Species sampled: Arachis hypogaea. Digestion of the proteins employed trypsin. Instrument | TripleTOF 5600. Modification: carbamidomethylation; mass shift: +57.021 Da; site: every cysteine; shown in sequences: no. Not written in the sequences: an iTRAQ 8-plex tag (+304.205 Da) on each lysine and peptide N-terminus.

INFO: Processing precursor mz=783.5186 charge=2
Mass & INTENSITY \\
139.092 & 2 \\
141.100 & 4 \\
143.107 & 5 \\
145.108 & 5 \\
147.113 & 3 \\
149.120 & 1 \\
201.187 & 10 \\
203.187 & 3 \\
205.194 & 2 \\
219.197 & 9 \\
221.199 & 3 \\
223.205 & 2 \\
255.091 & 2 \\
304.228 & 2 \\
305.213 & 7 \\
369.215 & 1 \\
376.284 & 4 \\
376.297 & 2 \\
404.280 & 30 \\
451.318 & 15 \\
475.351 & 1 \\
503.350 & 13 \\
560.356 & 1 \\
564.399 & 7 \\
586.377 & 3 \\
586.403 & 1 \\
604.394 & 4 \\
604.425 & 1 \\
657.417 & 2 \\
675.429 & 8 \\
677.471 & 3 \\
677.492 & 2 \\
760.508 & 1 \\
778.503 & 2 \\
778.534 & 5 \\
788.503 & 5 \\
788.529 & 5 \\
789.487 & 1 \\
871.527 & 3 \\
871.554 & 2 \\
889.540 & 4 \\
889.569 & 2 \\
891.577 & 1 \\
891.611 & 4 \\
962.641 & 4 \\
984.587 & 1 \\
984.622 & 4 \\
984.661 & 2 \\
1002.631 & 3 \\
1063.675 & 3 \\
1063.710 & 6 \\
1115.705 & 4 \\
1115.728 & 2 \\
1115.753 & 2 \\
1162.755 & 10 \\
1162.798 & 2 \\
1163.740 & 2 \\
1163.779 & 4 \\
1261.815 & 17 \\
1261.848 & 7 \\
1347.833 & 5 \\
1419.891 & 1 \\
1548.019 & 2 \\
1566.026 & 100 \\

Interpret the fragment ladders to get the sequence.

With m/z 783.5186 and charge 2+, the precursor has a neutral mass of 1565.023 Da.

Starting from water plus a proton (19.018), the y series reads from the C-terminus:
y1 451.318: +432.300 = K(+304.21)
y2 564.399: +113.081 = L/I
y3 677.492: +113.093 = L/I
y4 778.534: +101.042 = T
y5 891.611: +113.077 = L/I
y6 962.641: +71.030 = A
y8 1162.755: +200.114 = tentatively L/I + S, or T + V, order unknown
End of the y ladder to MH+: 403.27 = V with the terminal +304.21

The b ions, taken from the N-terminus, build up from a proton (1.007):
b1 404.280: +403.273 = V with the terminal +304.21
b2 503.350: +99.070 = V
b3 604.394: +101.044 = T
b4 675.429: +71.035 = A
b5 788.529: +113.100 = L/I
b6 889.569: +101.040 = T
b8 1115.728: +226.159 = a gap consistent with L/I + L/I
Final b -> MH+ less water: 432.29 = K(+304.21)

VVTALTLLK, calculated mass 1565.038 Da, is the peptide that was matched. Note that the steps do not separate L from I.

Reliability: secure
Assigned peaks: 305.213 [intact tag], 376.284 [a(1)], 404.280 [b(1)], 451.318 [y(1)], 475.351 [a(2)], 503.350 [b(2)], 564.399 [y(2)], 586.377 [b(3)-H2O], 604.394 [b(3)], 657.417 [b(4)-H2O], 675.429 [b(4)], 677.492 [y(3)], 778.534 [y(4)], 788.529 [b(5)], 871.554 [b(6)-H2O], 889.569 [b(6)], 891.611 [y(5)], 962.641 [y(6)], 984.622 [b(7)-H2O], 1002.631 [b(7)], 1063.710 [y(7)], 1115.728 [b(8)], 1162.755 [y(8)]